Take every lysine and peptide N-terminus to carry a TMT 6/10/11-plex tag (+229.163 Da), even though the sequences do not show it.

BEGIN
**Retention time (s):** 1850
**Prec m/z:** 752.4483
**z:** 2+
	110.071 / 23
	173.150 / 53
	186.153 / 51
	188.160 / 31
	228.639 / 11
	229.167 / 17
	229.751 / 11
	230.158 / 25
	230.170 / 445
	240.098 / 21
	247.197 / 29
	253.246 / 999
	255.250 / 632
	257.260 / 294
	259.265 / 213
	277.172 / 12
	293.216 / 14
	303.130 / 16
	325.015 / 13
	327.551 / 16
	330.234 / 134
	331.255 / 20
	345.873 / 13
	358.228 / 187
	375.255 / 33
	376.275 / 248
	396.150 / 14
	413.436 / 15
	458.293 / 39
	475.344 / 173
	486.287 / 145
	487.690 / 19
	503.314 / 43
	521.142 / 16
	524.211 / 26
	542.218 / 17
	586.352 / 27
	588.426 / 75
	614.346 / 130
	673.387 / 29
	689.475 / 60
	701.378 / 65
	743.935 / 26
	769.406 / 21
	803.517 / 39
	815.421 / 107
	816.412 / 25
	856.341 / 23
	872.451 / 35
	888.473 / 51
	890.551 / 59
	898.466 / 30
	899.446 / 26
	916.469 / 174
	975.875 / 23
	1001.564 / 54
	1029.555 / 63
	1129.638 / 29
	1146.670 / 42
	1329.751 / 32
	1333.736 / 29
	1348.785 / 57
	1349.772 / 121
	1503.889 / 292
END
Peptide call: QQQSNTIVK
How sure: firm, 99%
Elemental formula: C59[13C]8H116N16[15N]2O20 | Matched intensity: 48% | Backbone bonds with an ion: 8 of 8 | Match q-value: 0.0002 | Protein: TMEM205-like domain-containing protein (KIW84_074683, A0A9D4ZYX6)
Fragment assignments:
230.170: tag ion
303.130: int. SNT
330.234: a1
358.228: b1
376.275: y1
458.293: a2
475.344: y2
486.287: b2
586.352: a3
588.426: y3
614.346: b3
673.387: a4
689.475: y4
701.378: b4
743.935: p-NH3++
803.517: y5
815.421: b5
888.473: a6
890.551: y6
898.466: b6-H2O
899.446: b6-NH3
916.469: b6
1001.564: a7
1029.555: b7
1129.638: y8-NH3
1146.670: y8
1503.889: p

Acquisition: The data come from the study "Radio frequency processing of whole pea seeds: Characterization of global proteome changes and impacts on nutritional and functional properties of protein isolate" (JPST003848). Sample source (organism): Lathyrus oleraceus subsp. oleraceus. Sample conditions: material: seed protein isolate. Digestion protease: trypsin. MS used: Q Exactive.